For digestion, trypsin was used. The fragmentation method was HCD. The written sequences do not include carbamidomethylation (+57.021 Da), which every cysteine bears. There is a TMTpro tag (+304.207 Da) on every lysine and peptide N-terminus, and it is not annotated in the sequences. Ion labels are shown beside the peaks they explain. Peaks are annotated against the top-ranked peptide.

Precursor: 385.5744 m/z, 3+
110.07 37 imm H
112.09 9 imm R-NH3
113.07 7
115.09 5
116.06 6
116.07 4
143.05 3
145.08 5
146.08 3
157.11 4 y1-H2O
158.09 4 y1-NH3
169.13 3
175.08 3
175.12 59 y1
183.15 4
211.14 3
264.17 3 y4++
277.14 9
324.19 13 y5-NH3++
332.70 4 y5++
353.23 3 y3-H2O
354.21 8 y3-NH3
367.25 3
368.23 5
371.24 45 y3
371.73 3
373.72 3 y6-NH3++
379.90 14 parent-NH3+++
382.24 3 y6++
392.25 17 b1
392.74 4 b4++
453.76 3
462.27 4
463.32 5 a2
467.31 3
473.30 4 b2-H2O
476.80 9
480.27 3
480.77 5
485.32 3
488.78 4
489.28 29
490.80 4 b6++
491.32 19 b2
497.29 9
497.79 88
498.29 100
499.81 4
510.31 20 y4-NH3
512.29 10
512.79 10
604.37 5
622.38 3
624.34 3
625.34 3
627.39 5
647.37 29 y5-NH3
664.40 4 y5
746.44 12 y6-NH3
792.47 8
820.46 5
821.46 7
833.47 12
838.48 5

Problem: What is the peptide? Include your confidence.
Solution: {"SVHRPVR": "99%"}